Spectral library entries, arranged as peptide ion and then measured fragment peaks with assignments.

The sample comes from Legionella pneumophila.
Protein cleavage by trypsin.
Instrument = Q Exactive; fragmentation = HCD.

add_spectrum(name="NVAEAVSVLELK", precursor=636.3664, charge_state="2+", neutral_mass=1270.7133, masses=np.array([101.071,110.072,120.048,120.081,127.087,129.102,130.086,132.102,136.076,141.102,143.118,145.097,147.113,157.134,166.086,169.097,171.113,173.092,173.129,175.119,185.128,185.165,186.124,187.108,187.144,193.097,199.180,201.087,201.123,211.144,213.160,214.119,226.118,227.175,228.134,241.154,243.134,256.165,257.161,258.145,260.197,263.139,267.134,267.145,268.129,268.165,272.124,272.160,275.171,285.156,286.176,300.155,302.366,329.218,339.202,357.213,369.177,371.192,371.229,372.186,374.210,389.214,389.238,392.164,397.208,410.174,413.239,414.197,440.214,484.276,485.235,486.303,494.225,502.298,502.323,539.282,557.292,582.287,601.391,615.382,665.325,686.419,688.424,716.421,787.492,799.419,801.447,845.463,858.529,914.533,915.490,916.499,969.559,985.567,987.572,1014.566,1015.568,1058.609,1098.653,1167.662]), heights=np.array([4,3,3,14,6,7,4,5,8,10,3,13,6,15,14,13,4,25,14,3,14,5,100,3,3,3,3,6,10,4,3,44,3,9,3,4,5,13,3,4,8,8,4,3,3,4,7,4,3,16,21,7,17,3,5,13,3,7,4,3,10,11,5,4,4,7,4,4,5,6,3,3,3,9,11,4,3,3,4,4,3,4,17,3,12,3,15,4,16,11,9,16,3,15,18,4,6,43,3,4]), ann=["","","","","","y1-H2O","y1-NH3","","","","","","y1","","","","","","","","","","a2","","","","","","","","","b2","","","","","","","a3","int AVS","y2","","","b3-H2O","b3-NH3","int VSV-H2O","int AEA","","","b3","int VSV","int VAE","","","","int AVSV","","int VAEA","y3-H2O","","","","y3","","","","","b4","","","b5","","","","y4","","","","y5","","","","y6","","y7","","","","y8","","","","y9-H2O","","y9","","","y10","",""])
Conf.: 0.99

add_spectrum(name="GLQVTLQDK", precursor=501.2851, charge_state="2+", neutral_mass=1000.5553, masses=np.array([101.071,120.081,129.102,130.086,143.118,147.113,157.134,171.113,173.128,182.129,183.113,185.129,187.144,188.139,197.129,200.139,201.123,210.124,211.108,214.017,215.139,225.123,228.134,233.165,242.150,244.093,244.129,261.160,262.140,271.176,296.197,299.171,302.361,302.668,311.171,312.155,329.182,331.234,343.197,354.177,357.177,362.703,372.187,373.171,379.233,390.198,397.244,398.221,398.240,400.218,407.227,414.271,424.255,425.239,442.266,458.225,485.308,492.280,503.282,552.315,557.293,589.296,590.297,604.330,614.350,667.341,685.352,685.389,703.399,724.399,725.382,742.410,796.420,813.448,814.430,831.457,889.479]), heights=np.array([54,7,5,4,100,8,2,37,2,4,10,3,3,4,2,10,3,4,2,8,5,2,4,7,8,6,2,2,19,3,3,30,6,2,2,6,2,2,4,2,3,2,11,16,2,19,3,2,2,1,28,7,2,3,3,3,3,2,23,2,3,2,3,63,4,2,2,3,55,2,5,5,2,4,23,20,4]), ann=["imm Q","","y1-H2O","y1-NH3","a2","y1","","b2","int VT-CO","","int VT-H2O","","int TL-CO","","int TL-H2O","int QV-CO","int VT","","","","int TL","","int QV","","int LQ","int QD","y2-H2O","","y2","a3","","b3","","y5++","int QVT-H2O","","int QVT","","y6-H2O++","","int LQD","","y3-H2O","y3-NH3","","y3","","","b4","","y7-H2O++","","","","int LQVT","int TLQD","","p-H2O++","y4","","","","","y5","","","","y6-H2O","y6","","","","","y7-H2O","y7-NH3","y7",""])
Conf.: 0.99